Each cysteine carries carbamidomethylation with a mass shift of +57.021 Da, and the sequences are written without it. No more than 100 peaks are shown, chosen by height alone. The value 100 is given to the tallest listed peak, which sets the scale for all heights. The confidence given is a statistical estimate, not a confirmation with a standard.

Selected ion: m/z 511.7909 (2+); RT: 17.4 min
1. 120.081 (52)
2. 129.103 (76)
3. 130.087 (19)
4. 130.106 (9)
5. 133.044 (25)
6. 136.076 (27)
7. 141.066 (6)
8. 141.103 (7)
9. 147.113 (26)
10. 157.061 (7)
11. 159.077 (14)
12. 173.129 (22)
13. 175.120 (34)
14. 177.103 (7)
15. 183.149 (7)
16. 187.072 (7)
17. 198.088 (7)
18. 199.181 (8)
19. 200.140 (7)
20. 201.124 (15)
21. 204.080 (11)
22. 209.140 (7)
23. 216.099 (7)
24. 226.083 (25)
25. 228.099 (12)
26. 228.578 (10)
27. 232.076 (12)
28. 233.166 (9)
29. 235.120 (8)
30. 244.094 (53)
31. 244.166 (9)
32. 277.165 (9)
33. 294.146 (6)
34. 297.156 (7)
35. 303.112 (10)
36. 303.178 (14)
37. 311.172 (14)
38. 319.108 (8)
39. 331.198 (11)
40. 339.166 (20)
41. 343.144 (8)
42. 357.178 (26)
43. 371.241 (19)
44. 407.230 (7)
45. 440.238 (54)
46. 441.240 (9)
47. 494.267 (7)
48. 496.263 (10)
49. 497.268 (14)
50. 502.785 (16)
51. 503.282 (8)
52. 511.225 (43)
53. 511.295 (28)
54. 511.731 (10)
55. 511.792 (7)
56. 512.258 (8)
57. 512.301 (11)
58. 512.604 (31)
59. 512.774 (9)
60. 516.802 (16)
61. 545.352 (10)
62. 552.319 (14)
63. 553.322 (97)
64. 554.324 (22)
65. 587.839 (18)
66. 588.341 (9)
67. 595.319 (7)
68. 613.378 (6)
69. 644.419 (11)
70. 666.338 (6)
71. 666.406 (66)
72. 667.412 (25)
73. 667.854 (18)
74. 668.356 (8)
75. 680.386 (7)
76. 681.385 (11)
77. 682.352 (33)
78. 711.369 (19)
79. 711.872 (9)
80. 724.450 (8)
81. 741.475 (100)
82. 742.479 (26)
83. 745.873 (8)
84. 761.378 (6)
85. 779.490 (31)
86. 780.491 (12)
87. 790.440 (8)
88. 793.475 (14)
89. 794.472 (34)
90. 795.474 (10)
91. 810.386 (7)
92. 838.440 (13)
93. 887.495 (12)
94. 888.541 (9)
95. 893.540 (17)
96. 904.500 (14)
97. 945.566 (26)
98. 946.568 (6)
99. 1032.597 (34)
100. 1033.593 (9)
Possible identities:
1. ENLIIHQR: confident, 99%
Modified residues: none
Calculated monoisotopic mass: 1021.5669 Da
Precursor error: +0.4 ppm
Intensity explained: 31%
Taxon: Homo sapiens
Explained peaks: 553.322 is y4, 666.406 is y5, 440.238 is y3, 244.094 is b2, 175.120 is y1, 779.490 is y6, 357.178 is b3, 226.083 is b2-H2O, 667.412 is y5 M+1, 554.324 is y4 M+1, 339.166 is b3-H2O, 893.540 is y7, 502.785 is precursor-H2O^2, 303.178 is y2, 780.491 is y6 M+1, 441.240 is y3 M+1, 277.165 is y4^2, 503.282 is precursor-H2O^2 M+1, 216.099 is a2, 511.792 is precursor^2

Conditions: Source species: Homo sapiens. Recorded for this sample: material: stress granule immunoprecipitate; genotype: FUS wild type; treatment: anti-GFP pull-down (GFP-G3BP1); stress: sodium arsenite 0.5 mM. Enzymatic digestion was performed using trypsin. Instrument: Orbitrap Exploris 480, HCD.